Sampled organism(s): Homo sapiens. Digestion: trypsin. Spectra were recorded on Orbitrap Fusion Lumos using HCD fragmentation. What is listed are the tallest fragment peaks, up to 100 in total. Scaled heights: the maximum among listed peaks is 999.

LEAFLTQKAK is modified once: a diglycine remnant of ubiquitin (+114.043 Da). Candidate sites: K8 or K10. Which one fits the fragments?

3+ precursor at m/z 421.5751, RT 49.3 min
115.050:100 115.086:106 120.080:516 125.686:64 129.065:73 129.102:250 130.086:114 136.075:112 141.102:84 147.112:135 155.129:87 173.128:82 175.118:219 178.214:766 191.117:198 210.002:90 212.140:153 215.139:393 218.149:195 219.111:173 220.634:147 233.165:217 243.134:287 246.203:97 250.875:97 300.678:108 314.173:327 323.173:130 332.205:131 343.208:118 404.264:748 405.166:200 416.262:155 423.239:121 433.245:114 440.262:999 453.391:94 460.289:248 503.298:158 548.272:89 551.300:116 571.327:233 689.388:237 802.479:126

The assignment to K8 agrees with y1 at 147.112 and y2 at 218.149, while the assignment to K10 does not. The modification lies on K8, hence LEAFLTQK(gg)AK.

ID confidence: 0.99
Labelled peaks: [(147.11, "y1"), (218.15, "y2"), (460.29, "y3"), (689.39, "y5"), (802.48, "y6"), (243.13, "b2"), (314.17, "b3"), (129.10, "y1-H2O"), (130.09, "y1-NH3"), (571.33, "y4-NH3"), (215.14, "a2"), (433.25, "int(AFLT)"), (120.08, "imm(F)")]